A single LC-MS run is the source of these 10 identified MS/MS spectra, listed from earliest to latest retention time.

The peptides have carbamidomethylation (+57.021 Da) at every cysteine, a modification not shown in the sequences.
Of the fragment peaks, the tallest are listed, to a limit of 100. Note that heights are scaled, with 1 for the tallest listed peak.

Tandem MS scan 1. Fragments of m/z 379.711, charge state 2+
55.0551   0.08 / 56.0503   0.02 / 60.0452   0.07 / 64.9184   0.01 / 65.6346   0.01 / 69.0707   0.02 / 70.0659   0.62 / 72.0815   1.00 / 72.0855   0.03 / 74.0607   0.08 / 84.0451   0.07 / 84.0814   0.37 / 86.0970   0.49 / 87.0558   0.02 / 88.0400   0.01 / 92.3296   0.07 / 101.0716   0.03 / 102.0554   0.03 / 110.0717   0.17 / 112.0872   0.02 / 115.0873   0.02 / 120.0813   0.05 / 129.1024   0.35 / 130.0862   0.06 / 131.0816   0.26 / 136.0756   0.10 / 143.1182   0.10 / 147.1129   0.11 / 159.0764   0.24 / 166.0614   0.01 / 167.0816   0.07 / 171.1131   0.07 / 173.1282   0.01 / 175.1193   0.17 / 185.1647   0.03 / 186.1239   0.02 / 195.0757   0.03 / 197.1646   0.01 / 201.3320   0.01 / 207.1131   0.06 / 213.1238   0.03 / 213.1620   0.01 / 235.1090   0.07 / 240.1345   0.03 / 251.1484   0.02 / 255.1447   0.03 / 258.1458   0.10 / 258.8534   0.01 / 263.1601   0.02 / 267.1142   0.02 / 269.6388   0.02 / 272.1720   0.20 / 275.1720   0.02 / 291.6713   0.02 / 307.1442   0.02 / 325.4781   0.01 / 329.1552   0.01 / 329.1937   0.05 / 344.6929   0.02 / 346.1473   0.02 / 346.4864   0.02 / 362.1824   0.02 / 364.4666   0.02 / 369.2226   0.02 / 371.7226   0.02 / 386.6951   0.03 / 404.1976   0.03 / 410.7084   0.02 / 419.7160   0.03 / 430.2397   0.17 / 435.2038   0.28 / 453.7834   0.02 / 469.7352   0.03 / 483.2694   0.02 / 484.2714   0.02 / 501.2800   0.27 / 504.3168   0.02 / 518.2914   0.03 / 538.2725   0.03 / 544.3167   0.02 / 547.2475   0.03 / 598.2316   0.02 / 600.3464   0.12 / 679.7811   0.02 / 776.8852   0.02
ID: SAVATGPR - high, 99%
Calculated monoisotopic mass: 757.4083 Da
Peaks accounted for: 72.0815 immonium V, 70.0659 immonium P, 501.2800 y(5), 131.0816 a(2), 159.0764 b(2), 272.1720 y(2), 175.1193 y(1), 430.2397 y(4), 600.3464 y(6), 258.1458 b(3), 143.1182 internal-AV-28, 74.0607 immonium T, 60.0452 a(1), 171.1131 internal-AV, 207.1131 y(4)-17(2+), 329.1937 y(3), 240.1345 b(3)-18, 255.1447 y(2)-17, 112.0872 immonium R-17, 291.6713 y(6)-18(2+), 483.2694 y(5)-18

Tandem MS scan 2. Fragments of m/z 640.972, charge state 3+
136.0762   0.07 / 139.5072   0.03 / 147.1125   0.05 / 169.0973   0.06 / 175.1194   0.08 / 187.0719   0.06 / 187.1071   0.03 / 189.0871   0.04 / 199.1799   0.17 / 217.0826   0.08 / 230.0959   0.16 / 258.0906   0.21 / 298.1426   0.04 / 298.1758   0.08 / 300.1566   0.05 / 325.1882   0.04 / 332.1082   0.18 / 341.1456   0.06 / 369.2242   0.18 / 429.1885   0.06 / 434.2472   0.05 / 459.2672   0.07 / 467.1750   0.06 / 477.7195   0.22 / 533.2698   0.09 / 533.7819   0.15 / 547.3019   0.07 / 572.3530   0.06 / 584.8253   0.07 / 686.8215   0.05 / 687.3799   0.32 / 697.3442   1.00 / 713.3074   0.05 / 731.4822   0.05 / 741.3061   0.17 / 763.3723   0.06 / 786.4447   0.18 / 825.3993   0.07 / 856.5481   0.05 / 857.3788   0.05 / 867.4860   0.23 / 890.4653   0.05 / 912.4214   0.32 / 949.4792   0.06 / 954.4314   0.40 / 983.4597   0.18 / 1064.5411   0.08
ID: LLPAGDGEDVPCPACPPR - fairly high, 90%
Calculated monoisotopic mass: 1919.8870 Da
Peaks accounted for: 697.3442 y(6), 954.4314 y(8), 477.7195 y(8)(2+), 369.2242 y(3), 199.1799 a(2), 1064.5411 b(11), 175.1194 y(1), 429.1885 y(7)(2+), 341.1456 internal-PAGD, 949.4792 b(10)-18, 857.3788 y(7)
Looks chimeric with: GELASYDMQLR, charge 2, m/z 641.81; its peaks: 187.0719 b(2), 300.1566 b(3), 547.3019 y(4), 825.3993 y(6), 912.4214 y(7), 983.4597 y(8)

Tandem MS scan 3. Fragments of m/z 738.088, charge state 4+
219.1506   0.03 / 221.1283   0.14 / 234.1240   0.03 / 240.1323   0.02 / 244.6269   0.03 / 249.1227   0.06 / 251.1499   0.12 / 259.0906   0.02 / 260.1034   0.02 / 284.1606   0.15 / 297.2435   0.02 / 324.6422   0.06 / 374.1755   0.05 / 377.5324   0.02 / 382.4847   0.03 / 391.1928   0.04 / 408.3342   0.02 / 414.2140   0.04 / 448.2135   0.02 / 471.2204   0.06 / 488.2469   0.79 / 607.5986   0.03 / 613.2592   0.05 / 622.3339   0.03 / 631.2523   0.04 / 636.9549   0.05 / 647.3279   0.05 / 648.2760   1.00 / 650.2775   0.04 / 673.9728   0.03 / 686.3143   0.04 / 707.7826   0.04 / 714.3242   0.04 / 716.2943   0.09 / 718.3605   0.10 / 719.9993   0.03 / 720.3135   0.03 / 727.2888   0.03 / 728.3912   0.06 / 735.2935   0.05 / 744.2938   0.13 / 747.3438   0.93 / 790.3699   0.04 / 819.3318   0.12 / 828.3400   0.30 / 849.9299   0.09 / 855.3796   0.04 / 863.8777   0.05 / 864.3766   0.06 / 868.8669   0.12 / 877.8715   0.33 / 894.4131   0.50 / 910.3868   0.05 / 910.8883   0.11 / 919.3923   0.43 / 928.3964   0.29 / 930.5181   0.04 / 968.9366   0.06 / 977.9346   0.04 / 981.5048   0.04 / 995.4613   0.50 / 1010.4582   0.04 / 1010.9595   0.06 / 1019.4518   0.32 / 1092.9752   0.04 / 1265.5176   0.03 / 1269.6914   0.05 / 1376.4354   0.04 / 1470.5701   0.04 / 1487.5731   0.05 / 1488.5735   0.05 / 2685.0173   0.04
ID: EEGEKPDFCNGHSPAVTVTFVCPSER - fairly high, 90%
Calculated monoisotopic mass: 2948.3069 Da
Peaks accounted for: 648.2760 y(5), 747.3438 y(6), 488.2469 y(4), 995.4613 y(8), 894.4131 y(7), 919.3923 b(17)-18(2+), 877.8715 b(16)(2+), 1019.4518 b(19)-18(2+), 828.3400 b(15)(2+), 928.3964 b(17)(2+), 221.1283 internal-TF-28, 744.2938 b(13)(2+), 819.3318 b(15)-18(2+), 868.8669 b(16)-18(2+), 324.6422 y(5)(2+), 471.2204 y(4)-17, 249.1227 internal-TF, 968.9366 b(18)-18(2+), 1488.5735 b(13) 13C, 374.1755 y(6)(2+), 1487.5731 b(13), 735.2935 b(13)-18(2+), 631.2523 y(5)-17, 977.9346 b(18)(2+), 1470.5701 b(13)-17, 1092.9752 b(20)-18(2+), 391.1928 y(3), 244.6269 y(4)(2+), 259.0906 b(2), 260.1034 internal-VC

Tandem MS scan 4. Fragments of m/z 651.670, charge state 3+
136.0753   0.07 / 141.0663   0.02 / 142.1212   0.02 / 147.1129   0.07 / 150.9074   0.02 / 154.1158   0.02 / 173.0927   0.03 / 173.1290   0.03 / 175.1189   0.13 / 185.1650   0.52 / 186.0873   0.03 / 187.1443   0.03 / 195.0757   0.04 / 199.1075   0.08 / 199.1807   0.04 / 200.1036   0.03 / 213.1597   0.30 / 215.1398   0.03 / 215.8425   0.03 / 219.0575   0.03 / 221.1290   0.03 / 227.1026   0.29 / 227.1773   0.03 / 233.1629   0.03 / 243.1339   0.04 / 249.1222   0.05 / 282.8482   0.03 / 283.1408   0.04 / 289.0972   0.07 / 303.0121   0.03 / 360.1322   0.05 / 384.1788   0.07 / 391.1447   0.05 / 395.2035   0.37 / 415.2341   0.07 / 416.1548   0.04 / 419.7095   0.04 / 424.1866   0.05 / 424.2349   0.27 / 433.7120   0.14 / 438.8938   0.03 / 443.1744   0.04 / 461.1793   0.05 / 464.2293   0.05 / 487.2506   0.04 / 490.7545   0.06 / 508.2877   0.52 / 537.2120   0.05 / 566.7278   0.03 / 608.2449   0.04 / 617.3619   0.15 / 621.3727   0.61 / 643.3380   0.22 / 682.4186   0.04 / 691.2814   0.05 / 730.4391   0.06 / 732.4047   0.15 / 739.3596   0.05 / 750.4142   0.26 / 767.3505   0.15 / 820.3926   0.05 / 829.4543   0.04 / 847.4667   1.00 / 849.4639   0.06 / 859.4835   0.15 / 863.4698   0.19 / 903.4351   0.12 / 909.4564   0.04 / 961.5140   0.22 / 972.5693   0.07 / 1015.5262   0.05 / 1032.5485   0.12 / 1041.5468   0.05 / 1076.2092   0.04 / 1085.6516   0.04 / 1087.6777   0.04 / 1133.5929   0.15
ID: VIFTCQATANPEILGYR - high, 99%
Calculated monoisotopic mass: 1951.9826 Da
Peaks accounted for: 847.4667 y(7), 621.3727 y(5), 508.2877 y(4), 185.1650 a(2), 395.2035 y(3), 213.1597 b(2), 227.1026 internal-PE, 424.2349 y(7)(2+), 750.4142 y(6), 961.5140 y(8), 732.4047 y(6)-18, 1133.5929 y(10), 175.1189 y(1), 1032.5485 y(9), 903.4351 b(8)-18, 199.1075 internal-PE-28, 415.2341 y(7)-18(2+), 136.0753 immonium Y, 289.0972 internal-CQ, 1015.5262 y(9)-17, 537.2120 internal-FTCQ, 461.1793 internal-TCQA, 360.1322 internal-CQA, 249.1222 internal-FT, 283.1408 internal-ANP, 829.4543 y(7)-18, 243.1339 internal-EI, 199.1807 internal-IL-28, 221.1290 internal-FT-28, 173.0927 internal-AT, 215.1398 internal-EI-28, 186.0873 internal-AN, 200.1036 internal-QA, 227.1773 internal-IL

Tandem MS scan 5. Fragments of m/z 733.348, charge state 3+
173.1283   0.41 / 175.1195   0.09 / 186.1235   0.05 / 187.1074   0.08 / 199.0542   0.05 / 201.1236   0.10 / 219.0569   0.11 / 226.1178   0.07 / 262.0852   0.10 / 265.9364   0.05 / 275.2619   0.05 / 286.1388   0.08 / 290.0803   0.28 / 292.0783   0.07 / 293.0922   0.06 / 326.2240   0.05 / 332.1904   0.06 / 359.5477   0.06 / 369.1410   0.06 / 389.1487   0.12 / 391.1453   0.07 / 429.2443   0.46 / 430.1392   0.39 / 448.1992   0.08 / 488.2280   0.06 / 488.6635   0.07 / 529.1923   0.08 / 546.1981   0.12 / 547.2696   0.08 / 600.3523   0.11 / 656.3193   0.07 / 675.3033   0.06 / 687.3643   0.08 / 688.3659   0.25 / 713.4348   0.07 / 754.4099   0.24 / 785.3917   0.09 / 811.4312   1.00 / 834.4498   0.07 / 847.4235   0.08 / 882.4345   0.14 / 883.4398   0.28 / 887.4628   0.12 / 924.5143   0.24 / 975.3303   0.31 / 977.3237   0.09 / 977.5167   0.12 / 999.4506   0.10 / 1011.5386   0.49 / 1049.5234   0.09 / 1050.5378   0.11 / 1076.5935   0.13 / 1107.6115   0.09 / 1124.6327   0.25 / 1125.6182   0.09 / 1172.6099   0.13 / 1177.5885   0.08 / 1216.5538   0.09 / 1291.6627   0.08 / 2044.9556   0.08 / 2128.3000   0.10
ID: QQECPGCDVLSLGTYTTIR - fairly high, 90%
Calculated monoisotopic mass: 2197.0144 Da
Peaks accounted for: 811.4312 y(7), 1011.5386 y(9), 430.1392 internal-PGCD, 975.3303 b(8), 1124.6327 y(10), 754.4099 y(6), 924.5143 y(8), 546.1981 b(4), 1107.6115 y(10)-17, 175.1195 y(1), 369.1410 b(3)-17, 186.1235 y(3)-18(2+)

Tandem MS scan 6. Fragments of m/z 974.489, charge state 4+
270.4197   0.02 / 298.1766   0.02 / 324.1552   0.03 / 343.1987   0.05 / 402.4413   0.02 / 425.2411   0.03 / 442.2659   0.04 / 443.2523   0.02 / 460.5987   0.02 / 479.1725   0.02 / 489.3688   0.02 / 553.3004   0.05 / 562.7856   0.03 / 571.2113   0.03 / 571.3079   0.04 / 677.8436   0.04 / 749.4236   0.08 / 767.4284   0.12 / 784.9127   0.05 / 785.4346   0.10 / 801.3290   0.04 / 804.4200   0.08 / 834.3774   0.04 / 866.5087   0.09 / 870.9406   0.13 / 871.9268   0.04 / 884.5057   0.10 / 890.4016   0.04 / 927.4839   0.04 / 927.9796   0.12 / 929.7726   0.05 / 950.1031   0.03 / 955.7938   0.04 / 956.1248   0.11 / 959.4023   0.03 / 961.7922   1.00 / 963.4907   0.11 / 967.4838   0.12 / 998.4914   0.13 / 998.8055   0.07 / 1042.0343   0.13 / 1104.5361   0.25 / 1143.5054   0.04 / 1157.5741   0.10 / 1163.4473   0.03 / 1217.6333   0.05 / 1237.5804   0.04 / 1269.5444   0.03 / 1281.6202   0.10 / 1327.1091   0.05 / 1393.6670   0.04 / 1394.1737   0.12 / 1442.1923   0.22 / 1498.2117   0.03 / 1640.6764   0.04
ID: TLQVETLVQPPESCTESAAIGDTLHIHYTGSLVDGR - fairly high, 90%
Calculated monoisotopic mass: 3893.9105 Da
Peaks accounted for: 961.7922 y(27)(3+), 1104.5361 y(10), 1442.1923 y(27)(2+), 1042.0343 y(20)(2+), 870.9406 y(16)(2+), 1394.1737 y(26)(2+) 13C, 967.4838 y(9), 767.4284 b(7)-18, 785.4346 b(7), 884.5057 b(8), 866.5087 b(8)-18, 804.4200 y(8), 343.1987 b(3), 553.3004 b(5)-18, 1217.6333 y(11), 784.9127 y(14)(2+), 1393.6670 y(26)(2+), 571.3079 b(5), 927.4839 y(17)(2+), 442.2659 b(4), 677.8436 y(12)(2+), 425.2411 b(4)-17, 324.1552 internal-PPE, 443.2523 internal-VETL

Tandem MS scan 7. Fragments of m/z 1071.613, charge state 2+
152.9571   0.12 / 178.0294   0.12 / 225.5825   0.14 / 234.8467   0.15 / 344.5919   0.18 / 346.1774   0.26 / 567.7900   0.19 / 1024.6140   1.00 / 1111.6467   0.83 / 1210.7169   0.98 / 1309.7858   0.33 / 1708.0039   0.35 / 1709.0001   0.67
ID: YTVAPTSLVVSPGQQALLGLK - fairly high, 90%
Calculated monoisotopic mass: 2141.2096 Da
Peaks accounted for: 1024.6140 y(10), 1210.7169 y(12), 1111.6467 y(11), 1709.0001 y(17) 13C, 1708.0039 y(17), 1309.7858 y(13), 346.1774 b(3)-18

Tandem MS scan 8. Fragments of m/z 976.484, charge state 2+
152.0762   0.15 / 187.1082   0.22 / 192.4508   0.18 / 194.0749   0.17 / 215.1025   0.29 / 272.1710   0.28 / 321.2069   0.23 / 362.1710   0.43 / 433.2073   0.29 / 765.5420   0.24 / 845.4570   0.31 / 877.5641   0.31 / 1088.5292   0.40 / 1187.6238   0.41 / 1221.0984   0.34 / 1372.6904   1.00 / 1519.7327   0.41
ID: DVFAFGGAVENPEYLAPR - fairly high, 90%
Calculated monoisotopic mass: 1950.9476 Da
Peaks accounted for: 1372.6904 y(13), 362.1710 b(3), 1187.6238 y(10), 1519.7327 y(14), 1088.5292 y(9), 845.4570 y(7), 215.1025 b(2), 433.2073 b(4), 272.1710 y(2), 187.1082 a(2)

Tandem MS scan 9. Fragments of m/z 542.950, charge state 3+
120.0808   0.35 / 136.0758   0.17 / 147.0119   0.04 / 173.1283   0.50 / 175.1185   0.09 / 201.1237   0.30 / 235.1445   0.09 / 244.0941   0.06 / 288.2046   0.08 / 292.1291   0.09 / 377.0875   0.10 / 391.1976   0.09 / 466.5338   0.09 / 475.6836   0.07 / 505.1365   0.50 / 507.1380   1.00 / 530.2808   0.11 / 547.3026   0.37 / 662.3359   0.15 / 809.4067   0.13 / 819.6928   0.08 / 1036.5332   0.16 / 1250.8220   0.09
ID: SLVYQLNFDQMLR - high, 99%
Calculated monoisotopic mass: 1625.8236 Da
Peaks accounted for: 173.1283 a(2), 547.3026 y(4), 120.0808 immonium F, 201.1237 b(2), 136.0758 immonium Y, 1036.5332 y(8), 662.3359 y(5), 809.4067 y(6), 530.2808 y(4)-17, 391.1976 internal-VYQ, 175.1185 y(1), 292.1291 internal-YQ, 288.2046 y(2), 244.0941 internal-DQ

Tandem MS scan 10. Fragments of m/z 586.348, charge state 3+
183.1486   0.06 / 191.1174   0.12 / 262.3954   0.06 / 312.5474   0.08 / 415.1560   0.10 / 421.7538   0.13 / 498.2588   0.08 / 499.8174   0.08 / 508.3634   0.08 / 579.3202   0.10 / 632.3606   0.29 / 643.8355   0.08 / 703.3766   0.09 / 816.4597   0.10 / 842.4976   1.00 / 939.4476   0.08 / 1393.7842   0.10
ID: AFGSILNLVPLAESVVK - fairly high, 90%
Calculated monoisotopic mass: 1756.0135 Da
Peaks accounted for: 842.4976 y(8), 632.3606 y(6), 421.7538 y(8)(2+), 191.1174 a(2), 816.4597 b(8), 703.3766 b(7), 498.2588 internal-PLAES

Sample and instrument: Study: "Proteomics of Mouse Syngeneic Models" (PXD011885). The specimen is from Mus musculus. The sample: strain: 4T1; tumor type: breast cancer; extract: membrane-enriched fraction. The proteins were cleaved with trypsin. The fragmentation method was HCD, and the measurements were made on Q Exactive.